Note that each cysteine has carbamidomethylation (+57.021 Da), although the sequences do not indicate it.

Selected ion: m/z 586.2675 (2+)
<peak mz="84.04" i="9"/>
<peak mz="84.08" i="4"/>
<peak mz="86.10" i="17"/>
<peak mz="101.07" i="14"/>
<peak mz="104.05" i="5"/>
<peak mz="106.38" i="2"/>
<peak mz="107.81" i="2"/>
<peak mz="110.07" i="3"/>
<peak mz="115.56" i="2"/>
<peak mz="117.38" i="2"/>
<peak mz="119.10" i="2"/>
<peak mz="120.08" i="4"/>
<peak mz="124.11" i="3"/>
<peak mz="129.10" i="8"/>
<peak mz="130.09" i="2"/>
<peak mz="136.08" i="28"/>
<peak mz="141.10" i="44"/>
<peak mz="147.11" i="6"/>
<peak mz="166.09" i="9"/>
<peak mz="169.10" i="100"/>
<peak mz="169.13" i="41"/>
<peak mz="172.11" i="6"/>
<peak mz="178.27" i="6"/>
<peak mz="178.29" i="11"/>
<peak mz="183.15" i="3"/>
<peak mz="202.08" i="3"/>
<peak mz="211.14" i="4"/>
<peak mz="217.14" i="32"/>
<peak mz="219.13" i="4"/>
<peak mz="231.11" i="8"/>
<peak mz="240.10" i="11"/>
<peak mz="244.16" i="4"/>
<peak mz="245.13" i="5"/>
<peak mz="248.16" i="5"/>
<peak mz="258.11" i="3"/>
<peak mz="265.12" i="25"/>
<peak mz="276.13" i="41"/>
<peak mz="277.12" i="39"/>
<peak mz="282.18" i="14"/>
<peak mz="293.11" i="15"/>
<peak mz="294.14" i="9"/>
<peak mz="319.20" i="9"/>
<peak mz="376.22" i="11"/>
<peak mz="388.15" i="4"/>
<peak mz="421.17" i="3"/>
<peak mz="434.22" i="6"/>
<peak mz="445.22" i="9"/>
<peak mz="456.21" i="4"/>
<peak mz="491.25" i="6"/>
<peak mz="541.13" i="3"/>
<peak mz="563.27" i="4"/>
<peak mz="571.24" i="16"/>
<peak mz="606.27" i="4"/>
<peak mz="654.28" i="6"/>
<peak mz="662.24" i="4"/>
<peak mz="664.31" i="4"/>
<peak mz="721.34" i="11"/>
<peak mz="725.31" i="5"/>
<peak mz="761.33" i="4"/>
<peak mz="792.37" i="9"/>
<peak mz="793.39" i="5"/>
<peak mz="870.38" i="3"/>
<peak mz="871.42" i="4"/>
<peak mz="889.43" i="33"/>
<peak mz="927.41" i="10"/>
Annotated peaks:
| m/z | ion |
|---|---|
| 147.11 | y1+ |
| 248.16 | y2+ |
| 319.20 | y3+ |
| 376.22 | y4+ |
| 491.25 | y5+ |
| 606.27 | y6+ |
| 870.38 | y8+ |
| 927.41 | y9+ |
| 245.13 | b2+ |
| 129.10 | y1-H2O+ |
| 130.09 | y1-NH3+ |
| 217.14 | a2+ |
| 84.08 | imm. K-NH3 |
| 86.10 | imm. L/I |
| 104.05 | imm. M |
| 136.08 | imm. Y |
Peptide matches: {"LMGTYDDGATK": 0.98}
Molecular formula: C49H78N12O19S
Theoretical neutral mass: 1170.5227 Da
Mass error: -1.9 ppm
Intensity explained: 21%
Bond coverage: 8 of 10
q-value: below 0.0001
Protein match: Protein FAM3C (FAM3C, Q92520)
Residues: 146-156
Measured neutral mass: 1170.520 Da
Peptide ends: one end was not made by the enzyme
Order taken from the database: L1-M2, T4-Y5

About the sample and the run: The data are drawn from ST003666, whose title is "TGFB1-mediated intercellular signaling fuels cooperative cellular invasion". Material from Homo sapiens was analysed. The sample: material: conditioned medium; strain: leader subpopulation. Proteolysis was carried out with trypsin. Precursors were fragmented using HCD; instrument: Thermo Orbitrap Fusion Lumos Tribrid.